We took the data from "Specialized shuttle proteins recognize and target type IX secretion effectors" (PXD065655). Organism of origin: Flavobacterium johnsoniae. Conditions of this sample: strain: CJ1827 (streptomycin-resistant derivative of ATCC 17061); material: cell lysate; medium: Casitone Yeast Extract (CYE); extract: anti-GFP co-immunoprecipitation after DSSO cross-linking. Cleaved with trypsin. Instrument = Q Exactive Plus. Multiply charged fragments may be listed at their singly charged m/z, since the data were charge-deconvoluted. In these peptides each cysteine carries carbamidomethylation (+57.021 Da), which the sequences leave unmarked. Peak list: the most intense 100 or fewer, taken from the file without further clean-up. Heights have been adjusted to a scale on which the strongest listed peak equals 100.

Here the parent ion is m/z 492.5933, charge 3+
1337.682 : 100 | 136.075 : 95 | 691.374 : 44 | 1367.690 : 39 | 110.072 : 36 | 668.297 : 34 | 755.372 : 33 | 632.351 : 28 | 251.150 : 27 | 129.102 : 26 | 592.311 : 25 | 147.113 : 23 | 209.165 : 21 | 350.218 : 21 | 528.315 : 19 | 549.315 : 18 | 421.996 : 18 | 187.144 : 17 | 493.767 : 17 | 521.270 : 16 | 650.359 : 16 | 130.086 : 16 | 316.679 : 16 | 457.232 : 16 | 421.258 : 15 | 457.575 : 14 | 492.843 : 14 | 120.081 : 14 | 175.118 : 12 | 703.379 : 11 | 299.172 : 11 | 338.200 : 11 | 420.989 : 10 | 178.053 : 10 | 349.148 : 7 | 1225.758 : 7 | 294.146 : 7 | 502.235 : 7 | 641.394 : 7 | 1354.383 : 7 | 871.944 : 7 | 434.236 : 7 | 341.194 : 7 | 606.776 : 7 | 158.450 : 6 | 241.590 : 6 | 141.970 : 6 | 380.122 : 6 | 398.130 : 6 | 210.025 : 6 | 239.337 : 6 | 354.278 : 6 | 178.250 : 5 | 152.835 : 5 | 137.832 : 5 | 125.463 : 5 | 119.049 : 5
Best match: LHVAQTAYANLM[Oxidation]K (0.99)
PTMs: oxidation on M12
Elemental formula: C65H106N18O19S
Monoisotopic mass: 1474.7602 Da
Explained intensity: 52%
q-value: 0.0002
From protein: Beta-barrel assembly machine subunit BamD (SAMN05444388_104107, A0A1M5MAH7)
Species: Flavobacterium johnsoniae
Precursor neutral mass: 1474.758 Da
Ion assignments: 147.113 is y1 | 294.146 is y2 | 521.270 is y4 | 592.311 is y5 | 755.372 is y6 | 251.150 is b2 | 350.218 is b3 | 421.258 is b4 | 549.315 is b5 | 650.359 is b6 | 129.102 is y1-H2O | 130.086 is y1-NH3 | 528.315 is y5-CH4SO | 691.374 is y6-CH4SO | 632.351 is b6-H2O | 316.679 is b6-H2O²⁺ | 703.379 is b7-H2O | 299.172 is internal-VAQ | 349.148 is internal-YAN | 110.072 is imm. H | 136.075 is imm. Y